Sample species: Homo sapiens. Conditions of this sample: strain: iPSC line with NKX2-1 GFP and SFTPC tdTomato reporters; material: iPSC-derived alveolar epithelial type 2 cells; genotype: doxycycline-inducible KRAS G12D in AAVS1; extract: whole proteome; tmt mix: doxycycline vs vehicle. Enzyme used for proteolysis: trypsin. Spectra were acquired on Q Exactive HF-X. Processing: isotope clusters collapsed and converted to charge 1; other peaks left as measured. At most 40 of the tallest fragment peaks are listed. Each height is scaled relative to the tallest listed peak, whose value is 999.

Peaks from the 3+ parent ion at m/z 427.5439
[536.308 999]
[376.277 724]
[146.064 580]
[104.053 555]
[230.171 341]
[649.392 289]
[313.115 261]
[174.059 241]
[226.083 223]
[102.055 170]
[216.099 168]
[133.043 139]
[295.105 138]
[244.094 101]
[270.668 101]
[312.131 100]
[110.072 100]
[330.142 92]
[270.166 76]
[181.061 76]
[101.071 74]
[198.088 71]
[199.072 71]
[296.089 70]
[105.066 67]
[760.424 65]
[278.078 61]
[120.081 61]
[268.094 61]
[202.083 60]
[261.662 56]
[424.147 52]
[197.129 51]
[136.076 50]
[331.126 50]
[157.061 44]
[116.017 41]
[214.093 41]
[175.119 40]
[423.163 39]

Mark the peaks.
101.071 Imm-Q | 102.055 Imm-E | 104.053 Imm-M | 133.043 Imm-C(cam) | 146.064 a1 | 174.059 b1 | 198.088 int. SQ-H2O | 202.083 int. NS | 216.099 int. SQ | 226.083 int. EN-H2O | 230.171 whole tag | 244.094 int. EN | 312.131 int. NSQ-H2O | 313.115 int. ENS-H2O | 330.142 int. NSQ | 331.126 int. ENS | 376.277 y1 | 536.308 y2 | 649.392 y3 | 760.424 y4-NH3

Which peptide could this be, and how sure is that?
1. (+42.01)-MENSQLC(+57.02)K(+229.16): 98%